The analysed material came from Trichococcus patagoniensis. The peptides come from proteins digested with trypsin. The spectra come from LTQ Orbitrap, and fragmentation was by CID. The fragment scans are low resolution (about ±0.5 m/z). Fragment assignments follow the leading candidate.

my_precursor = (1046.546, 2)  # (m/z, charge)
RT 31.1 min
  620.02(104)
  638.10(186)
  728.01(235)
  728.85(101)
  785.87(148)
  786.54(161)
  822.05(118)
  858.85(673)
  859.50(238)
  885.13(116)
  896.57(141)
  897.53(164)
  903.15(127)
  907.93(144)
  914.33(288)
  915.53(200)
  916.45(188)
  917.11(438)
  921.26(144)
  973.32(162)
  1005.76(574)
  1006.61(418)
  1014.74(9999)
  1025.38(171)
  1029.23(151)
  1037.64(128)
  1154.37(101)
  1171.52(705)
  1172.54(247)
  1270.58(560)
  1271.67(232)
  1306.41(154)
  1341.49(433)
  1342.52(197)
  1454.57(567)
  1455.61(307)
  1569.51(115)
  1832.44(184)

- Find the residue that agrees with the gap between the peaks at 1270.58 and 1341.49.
  They sit 70.91 apart, and that matches alanine (A) (residue mass 71.04).

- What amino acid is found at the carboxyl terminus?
  Lysine [K].

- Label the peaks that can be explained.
  y13^2 = 728.01 | y15^2 = 858.85 | y8 = 914.33 | y8+i = 915.53 | y10 = 1171.52 | y10+i = 1172.54 | y11 = 1270.58 | y11+i = 1271.67 | y12 = 1341.49 | y12+i = 1342.52 | y13 = 1454.57 | y13+i = 1455.61

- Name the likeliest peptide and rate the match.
  #1 LM[+15.9949]DFDLAVEKQNQANVLK, 99%

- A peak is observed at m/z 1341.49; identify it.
  m/z 1341.49 is labelled y12, which refers to the last 12 residues (AVEKQNQANVLK), charge 1+.

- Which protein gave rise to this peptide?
  Phosphoribosylformylglycinamidine synthase subunit PurL (purL, A0A2T5IIH5), residues 609 to 626.

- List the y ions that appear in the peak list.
  y8, y10, y11, y12, y13 and y15.

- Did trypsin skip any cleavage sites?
  No cut occurred after K10, so the count is 1.